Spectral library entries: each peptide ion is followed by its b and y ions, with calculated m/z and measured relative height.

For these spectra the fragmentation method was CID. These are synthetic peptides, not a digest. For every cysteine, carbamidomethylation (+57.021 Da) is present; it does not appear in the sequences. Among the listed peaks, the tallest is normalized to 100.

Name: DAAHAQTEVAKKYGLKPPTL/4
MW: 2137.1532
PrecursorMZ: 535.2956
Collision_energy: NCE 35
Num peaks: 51
187.071 6 b2
233.150 1 y2
258.108 2 b3
297.635 2 b6^2+
330.202 2 y3
339.543 4 y9^3+
348.159 3 b7^2+
382.241 1 y10^3+
395.167 11 b4
405.920 4 y11^3+
412.680 6 b8^2+
427.255 14 y4
438.943 15 y12^3+
444.763 2 y8^2+
462.215 5 b9^2+
466.204 8 b5
481.957 5 y13^3+
490.916 14 b14^3+
497.733 6 b10^2+
508.811 10 y9^2+
515.640 15 y14^3+
555.350 5 y5
558.326 3 y15^3+
561.781 2 b11^2+
571.309 6 b16^3+
572.858 5 y10^2+
582.005 11 y16^3+
594.263 12 b6
603.660 4 b17^3+
608.377 49 y11^2+
625.828 8 b12^2+
627.691 39 y17^3+
636.011 11 b18^3+
657.911 33 y12^2+
668.434 3 y6
669.693 100 b19^3+
675.049 15 y19^3+
695.311 10 b7
707.360 3 b13^2+
722.432 15 y13^2+
725.456 7 y7
735.870 1 b14^2+
772.956 15 y14^2+
792.412 3 b15^2+
824.353 13 b8
856.460 4 b16^2+
872.504 6 y16^2+
888.519 9 y8
923.422 2 b9
994.459 1 b10
1016.614 2 y9

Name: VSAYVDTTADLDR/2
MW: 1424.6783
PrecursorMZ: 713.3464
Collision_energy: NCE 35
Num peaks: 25
258.145 4 b3
290.146 5 y2
403.230 17 y3
421.208 23 b4
503.246 3 y9^2+
518.257 26 y4
520.277 22 b5
584.778 3 y10^2+
589.294 27 y5
620.296 19 y11^2+
635.304 11 b6
663.812 5 y12^2+
690.342 22 y6
736.351 4 b7
791.389 25 y7
837.399 6 b8
906.416 100 y8
908.436 9 b9
1005.485 63 y9
1023.463 4 b10
1136.547 3 b11
1168.548 18 y10
1239.585 10 y11
1251.574 4 b12
1326.617 2 y12

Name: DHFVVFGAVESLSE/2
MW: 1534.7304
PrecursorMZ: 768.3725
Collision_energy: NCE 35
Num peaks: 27
235.092 3 y2
253.093 10 b2
400.162 2 b3
401.698 3 b7^2+
435.209 3 y4
437.216 4 b8^2+
486.751 2 b9^2+
499.230 10 b4
551.272 12 b10^2+
564.251 6 y5
598.298 12 b5
651.330 100 b12^2+
663.320 9 y6
694.846 18 b13^2+
710.859 20 y13^2+
734.357 5 y7
745.367 23 b6
791.378 2 y8
873.425 9 b8
938.447 9 y9
972.494 11 b9
1037.515 6 y10
1101.536 6 b10
1188.568 4 b11
1283.652 5 y12
1301.652 1 b12
1388.684 1 b13

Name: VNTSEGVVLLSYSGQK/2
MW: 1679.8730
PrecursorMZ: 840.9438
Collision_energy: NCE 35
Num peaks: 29
315.166 2 b3
332.193 11 y3
402.198 1 b4
419.225 14 y4
448.248 1 y8^2+
497.782 2 y9^2+
531.241 3 b5
582.288 29 y5
588.262 1 b6
640.348 2 y12^2+
669.320 100 y6
683.864 82 y13^2+
687.331 11 b7
734.388 17 y14^2+
782.404 41 y7
786.399 19 b8
895.488 50 y8
899.483 19 b9
994.557 76 y9
1012.567 35 b10
1093.625 7 y10
1099.599 11 b11
1150.647 24 y11
1262.663 3 b12
1279.689 7 y12
1349.695 12 b13
1366.721 8 y13
1467.769 3 y14
1534.775 5 b15